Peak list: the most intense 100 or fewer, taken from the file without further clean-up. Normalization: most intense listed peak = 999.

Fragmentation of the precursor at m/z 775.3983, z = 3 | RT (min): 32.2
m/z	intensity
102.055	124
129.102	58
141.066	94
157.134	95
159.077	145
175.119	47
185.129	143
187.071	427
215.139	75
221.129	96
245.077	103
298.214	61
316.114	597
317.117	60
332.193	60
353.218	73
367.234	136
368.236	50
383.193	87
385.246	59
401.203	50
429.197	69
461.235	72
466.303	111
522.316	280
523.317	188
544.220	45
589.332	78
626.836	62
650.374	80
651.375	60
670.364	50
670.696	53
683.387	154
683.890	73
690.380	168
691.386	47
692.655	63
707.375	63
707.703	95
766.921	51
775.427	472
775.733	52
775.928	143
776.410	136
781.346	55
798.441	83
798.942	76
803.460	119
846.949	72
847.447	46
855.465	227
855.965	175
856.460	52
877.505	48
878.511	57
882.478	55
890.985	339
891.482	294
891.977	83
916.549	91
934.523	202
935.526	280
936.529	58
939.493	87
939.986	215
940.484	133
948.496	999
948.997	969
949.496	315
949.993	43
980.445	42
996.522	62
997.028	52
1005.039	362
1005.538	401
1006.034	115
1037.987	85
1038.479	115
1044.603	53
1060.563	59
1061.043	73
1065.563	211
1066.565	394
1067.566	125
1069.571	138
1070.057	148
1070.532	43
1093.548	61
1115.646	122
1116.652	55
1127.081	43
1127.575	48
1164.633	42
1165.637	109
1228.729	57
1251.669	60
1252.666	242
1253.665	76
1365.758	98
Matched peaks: 332.193 [y3+]; 461.235 [y4+]; 589.332 [y5+]; 690.380 [y6+]; 803.460 [y7+]; 916.549 [y8+]; 1044.603 [y9+]; 1115.646 [y10+]; 1228.729 [y11+]; 683.387 [y12++]; 798.441 [y14++]; 855.465 [y15++]; 890.985 [y16++]; 948.496 [y17++]; 1005.039 [y18++]; 670.364 [y18+++]; 1069.571 [y19++]; 1127.081 [y20++]; 187.071 [b2+]; 316.114 [b3+]; 429.197 [b4+]; 544.220 [b5+]; 1061.043 [b19++]; 129.102 [y1-H2O+]; 846.949 [y15-NH3++]; 882.478 [y16-NH3++]; 939.493 [y17-H2O++]; 939.986 [y17-NH3++]; 996.522 [y18-NH3++]; 1060.563 [y19-H2O++]; 159.077 [a2+]; 401.203 [a4+]; 157.134 [int. LA-CO]; 185.129 [int. LA]; 215.139 [int. LT]; 245.077 [int. DE]; 102.055 [imm E]; 317.117 [b3+ M+1]; 670.696 [y18+++ M+1]; 683.890 [y12++ M+1]; 691.386 [y6+ M+1]; 798.942 [y14++ M+1]; 847.447 [y15-NH3++ M+1]; 855.965 [y15++ M+1]; 856.460 [y15++ M+2]; 891.482 [y16++ M+1]; 891.977 [y16++ M+2]; 940.484 [y17-NH3++ M+1]; 948.997 [y17++ M+1]; 949.496 [y17++ M+2]; 949.993 [y17++ M+3]; 997.028 [y18-NH3++ M+1]; 1005.538 [y18++ M+1]; 1006.034 [y18++ M+2]; 1116.652 [y10+ M+1]; 1127.575 [y20++ M+1]
Hits:
* ADEIDANTEHLAQLLTKEQGK (firm, 99%)
Monoisotopic mass: 2323.1656 Da | Matched intensity: 63% | Bond coverage: 18 of 20 | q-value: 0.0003 | Organism: Cellulophaga lytica | Observed mass: 2323.173 Da | Specificity: one end was not made by the enzyme | Residues whose order the peaks leave open: T8-E9, G20-K21

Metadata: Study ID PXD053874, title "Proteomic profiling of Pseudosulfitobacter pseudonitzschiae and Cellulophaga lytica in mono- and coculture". Organisms in this study: Cellulophaga lytica and Pseudosulfitobacter pseudonitzschiae. Conditions of this sample: material: cells from agar colonies; medium: RMAR agar (1.2% agar). Digested with trypsin. These are HCD spectra acquired on Orbitrap Exploris 480.